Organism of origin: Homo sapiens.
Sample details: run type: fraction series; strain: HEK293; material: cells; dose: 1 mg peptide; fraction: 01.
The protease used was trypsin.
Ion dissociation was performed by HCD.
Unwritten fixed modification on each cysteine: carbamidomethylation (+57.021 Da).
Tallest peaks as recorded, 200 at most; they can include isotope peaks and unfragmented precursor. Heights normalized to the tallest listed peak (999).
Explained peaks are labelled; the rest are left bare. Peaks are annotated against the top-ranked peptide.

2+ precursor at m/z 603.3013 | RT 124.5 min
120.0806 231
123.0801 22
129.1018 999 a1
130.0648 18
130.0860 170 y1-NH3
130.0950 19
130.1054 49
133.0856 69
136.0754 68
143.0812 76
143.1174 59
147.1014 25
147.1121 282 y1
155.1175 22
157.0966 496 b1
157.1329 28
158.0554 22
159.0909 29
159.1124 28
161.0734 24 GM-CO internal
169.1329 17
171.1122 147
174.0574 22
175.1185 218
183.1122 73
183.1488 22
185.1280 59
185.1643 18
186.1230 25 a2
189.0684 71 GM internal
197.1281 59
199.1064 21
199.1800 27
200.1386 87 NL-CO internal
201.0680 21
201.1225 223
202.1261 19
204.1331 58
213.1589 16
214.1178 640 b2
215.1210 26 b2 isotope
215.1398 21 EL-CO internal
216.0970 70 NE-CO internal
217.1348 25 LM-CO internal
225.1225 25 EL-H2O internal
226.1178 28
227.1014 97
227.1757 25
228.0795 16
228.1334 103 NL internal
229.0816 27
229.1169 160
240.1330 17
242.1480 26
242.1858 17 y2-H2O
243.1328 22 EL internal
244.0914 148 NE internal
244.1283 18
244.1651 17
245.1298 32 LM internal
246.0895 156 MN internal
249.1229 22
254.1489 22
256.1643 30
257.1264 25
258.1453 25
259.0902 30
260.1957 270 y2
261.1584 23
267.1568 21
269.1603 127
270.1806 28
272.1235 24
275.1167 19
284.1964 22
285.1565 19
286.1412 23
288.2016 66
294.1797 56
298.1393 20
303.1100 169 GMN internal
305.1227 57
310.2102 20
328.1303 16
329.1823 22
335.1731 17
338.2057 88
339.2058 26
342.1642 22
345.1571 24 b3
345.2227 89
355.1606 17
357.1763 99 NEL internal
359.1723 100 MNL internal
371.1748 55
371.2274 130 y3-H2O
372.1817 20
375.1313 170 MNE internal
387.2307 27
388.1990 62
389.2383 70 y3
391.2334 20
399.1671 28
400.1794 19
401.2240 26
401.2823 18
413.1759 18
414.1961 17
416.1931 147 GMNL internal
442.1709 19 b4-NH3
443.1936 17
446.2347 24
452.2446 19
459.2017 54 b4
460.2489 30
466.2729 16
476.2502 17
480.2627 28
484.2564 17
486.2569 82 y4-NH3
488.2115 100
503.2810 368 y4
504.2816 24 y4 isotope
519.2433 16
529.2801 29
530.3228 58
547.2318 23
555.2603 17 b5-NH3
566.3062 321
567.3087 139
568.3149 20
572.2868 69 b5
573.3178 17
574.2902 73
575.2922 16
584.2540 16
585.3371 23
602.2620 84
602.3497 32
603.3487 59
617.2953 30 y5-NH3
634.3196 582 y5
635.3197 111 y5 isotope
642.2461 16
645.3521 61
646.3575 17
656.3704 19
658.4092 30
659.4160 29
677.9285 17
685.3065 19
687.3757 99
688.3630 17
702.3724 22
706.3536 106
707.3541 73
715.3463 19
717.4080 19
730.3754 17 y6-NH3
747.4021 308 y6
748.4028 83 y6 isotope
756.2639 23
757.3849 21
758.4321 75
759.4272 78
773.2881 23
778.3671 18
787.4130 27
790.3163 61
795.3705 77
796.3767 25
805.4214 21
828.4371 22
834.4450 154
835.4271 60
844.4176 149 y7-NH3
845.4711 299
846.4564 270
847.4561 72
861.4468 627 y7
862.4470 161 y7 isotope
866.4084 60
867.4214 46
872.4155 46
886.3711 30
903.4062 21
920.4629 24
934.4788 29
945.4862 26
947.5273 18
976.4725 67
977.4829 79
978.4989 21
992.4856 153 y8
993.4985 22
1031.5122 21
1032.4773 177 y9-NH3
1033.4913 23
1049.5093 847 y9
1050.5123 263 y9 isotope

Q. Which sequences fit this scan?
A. [Carbamyl]-LGMNLMNELK
Posterior probability: 0.99